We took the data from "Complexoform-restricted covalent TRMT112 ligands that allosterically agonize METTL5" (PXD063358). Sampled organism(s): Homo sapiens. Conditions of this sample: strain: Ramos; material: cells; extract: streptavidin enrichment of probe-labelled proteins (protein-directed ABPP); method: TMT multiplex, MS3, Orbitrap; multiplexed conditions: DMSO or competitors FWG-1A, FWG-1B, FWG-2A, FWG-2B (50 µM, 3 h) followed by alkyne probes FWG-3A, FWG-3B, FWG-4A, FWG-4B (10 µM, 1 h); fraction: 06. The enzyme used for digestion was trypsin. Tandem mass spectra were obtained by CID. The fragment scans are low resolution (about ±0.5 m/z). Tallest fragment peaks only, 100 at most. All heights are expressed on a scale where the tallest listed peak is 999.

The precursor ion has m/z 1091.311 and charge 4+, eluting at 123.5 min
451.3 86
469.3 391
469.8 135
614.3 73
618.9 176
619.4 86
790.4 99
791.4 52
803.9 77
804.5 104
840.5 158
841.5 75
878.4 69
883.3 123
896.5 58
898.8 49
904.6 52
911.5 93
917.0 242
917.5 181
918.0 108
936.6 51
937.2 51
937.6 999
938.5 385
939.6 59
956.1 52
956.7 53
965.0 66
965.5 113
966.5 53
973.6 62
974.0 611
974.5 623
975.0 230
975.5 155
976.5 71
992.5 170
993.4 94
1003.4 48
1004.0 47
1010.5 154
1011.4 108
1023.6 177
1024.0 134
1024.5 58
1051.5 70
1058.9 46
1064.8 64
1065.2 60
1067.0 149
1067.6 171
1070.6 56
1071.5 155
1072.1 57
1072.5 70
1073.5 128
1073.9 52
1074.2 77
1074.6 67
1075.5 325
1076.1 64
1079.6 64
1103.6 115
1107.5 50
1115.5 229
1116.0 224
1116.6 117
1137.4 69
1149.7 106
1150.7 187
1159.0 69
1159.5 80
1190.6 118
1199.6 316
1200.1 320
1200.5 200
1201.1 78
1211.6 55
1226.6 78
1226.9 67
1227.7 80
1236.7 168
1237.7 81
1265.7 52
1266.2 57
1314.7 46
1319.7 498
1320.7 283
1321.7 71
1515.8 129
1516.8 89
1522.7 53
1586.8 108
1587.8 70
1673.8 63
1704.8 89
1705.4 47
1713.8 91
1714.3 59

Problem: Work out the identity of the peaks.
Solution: 451.3 y(1); 469.3 y(5)++; 614.3 y(2); 618.9 y(8)++; 790.4 b(5); 791.4 b(5) isotope; 803.9 y(12)++; 840.5 y(4); 841.5 y(4) isotope; 904.6 b(6); 917.0 y(14)++; 937.6 y(5); 938.5 y(5) isotope; 974.0 y(15)++; 1023.6 y(16)++ or b(17)++; 1067.0 y(17)++; 1103.6 b(8); 1115.5 b(19)++; 1190.6 b(9); 1199.6 b(21)-H2O++; 1236.7 y(8); 1237.7 y(8) isotope; 1265.7 b(22)++; 1319.7 b(10); 1320.7 b(10) isotope; 1515.8 b(12); 1516.8 b(12) isotope; 1586.8 b(13) or y(27)++; 1673.8 b(14); 1713.8 b(31)++ or b(15)-NH3

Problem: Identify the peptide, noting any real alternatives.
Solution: (+304.21)-DLTGVNAQSEPVASGWELASVNPEPVSSPTTPPEYK(+304.21) - 0.99

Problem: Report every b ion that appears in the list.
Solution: b5, b6, b8, b9, b10, b12, b14, b19 and b22.

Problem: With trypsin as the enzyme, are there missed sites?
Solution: Count: 0.

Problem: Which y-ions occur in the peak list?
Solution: y1, y2, y4, y5, y8, y12, y14, y15 and y17.

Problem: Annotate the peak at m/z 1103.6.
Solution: The peak at m/z 1103.6 belongs to b(8), i.e. the first 8 residues (DLTGVNAQ), charge 1+.